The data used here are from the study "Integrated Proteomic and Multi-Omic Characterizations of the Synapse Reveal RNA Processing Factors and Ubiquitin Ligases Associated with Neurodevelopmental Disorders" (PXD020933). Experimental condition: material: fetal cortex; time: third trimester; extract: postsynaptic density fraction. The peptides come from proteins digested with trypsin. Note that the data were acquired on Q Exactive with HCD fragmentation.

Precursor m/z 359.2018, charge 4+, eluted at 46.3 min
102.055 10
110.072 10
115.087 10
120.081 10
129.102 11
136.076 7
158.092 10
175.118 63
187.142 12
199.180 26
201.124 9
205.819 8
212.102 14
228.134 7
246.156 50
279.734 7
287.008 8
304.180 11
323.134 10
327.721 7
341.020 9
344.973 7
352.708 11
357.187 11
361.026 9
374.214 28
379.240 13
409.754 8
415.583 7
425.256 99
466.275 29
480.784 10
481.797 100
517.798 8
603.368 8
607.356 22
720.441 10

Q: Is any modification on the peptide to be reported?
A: The answer is no.

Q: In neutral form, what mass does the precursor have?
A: The neutral mass is 1432.778 Da, from (m/z − 1.00728) × 4.

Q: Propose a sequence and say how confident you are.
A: KIHIDLPNEQAR
Confidence in the match: very high

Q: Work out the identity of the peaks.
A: 175.118 is y1; 246.156 is y2; 374.214 is y3; 379.240 is b3; 607.356 is b5; 304.180 is b5++; 720.441 is b6; 466.275 is b8++; 158.092 is y1-NH3; 357.187 is y3-NH3; 102.055 is imm E; 110.072 is imm H

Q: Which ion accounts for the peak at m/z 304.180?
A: The peak at m/z 304.180 is b5++: the first 5 residues (KIHID), charge 2+.